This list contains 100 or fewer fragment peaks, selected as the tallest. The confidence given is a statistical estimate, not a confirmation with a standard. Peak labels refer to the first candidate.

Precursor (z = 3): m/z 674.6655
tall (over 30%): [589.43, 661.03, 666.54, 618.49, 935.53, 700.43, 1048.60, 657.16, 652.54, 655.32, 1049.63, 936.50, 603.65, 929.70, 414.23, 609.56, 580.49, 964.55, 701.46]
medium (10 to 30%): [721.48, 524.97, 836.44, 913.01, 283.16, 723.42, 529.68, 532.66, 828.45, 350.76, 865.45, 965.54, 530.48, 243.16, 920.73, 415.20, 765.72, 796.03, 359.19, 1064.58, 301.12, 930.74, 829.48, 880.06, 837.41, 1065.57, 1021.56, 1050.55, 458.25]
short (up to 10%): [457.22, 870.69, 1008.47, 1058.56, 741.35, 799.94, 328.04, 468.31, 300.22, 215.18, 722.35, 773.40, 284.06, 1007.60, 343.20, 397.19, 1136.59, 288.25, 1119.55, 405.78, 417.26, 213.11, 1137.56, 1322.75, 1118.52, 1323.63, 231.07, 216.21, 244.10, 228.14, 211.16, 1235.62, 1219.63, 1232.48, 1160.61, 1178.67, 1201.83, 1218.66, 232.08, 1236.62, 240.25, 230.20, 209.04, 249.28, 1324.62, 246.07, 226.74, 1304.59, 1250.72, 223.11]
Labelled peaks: [(288.25, "y2 +IR"), (417.26, "y3 +E"), (603.65, "y5 +S(+27.99)A"), (700.43, "y6 +P"), (350.76, "y6 2+"), (828.45, "y7 +Q"), (1058.56, "y9 +TE"), (529.68, "y9 2+"), (655.32, "b5"), (865.45, "b7 +PI"), (964.55, "b8 +V"), (1322.75, "b11 +TEQ"), (701.46, "y6 13C"), (829.48, "y7 13C"), (965.54, "b8 13C"), (1323.63, "b11 13C")]
Sequence: FESQYPIVTEQPS(+27.99)AEIR
Match confidence: 0.85
Mods: formylation on S13
Molecular formula: C90H136N22O31
Calculated mass: 2020.9742 Da
Precursor error: +0.2 ppm
Protein match: SWI/SNF global transcription activator complex subunit SWP82 (SWP82, P43554)
Residues: 270-286
Precursor neutral mass: 2020.975 Da

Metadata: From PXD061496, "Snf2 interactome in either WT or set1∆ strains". Derived from Saccharomyces cerevisiae. Experimental condition: material: Snf2-GFP affinity purification; extract: GFP nanobody pull-down, in-gel trypsin digest. Proteolysis was carried out with trypsin. Acquisition instrument: Orbitrap Fusion. Fragment masses are of low resolution, good to about 0.5 m/z.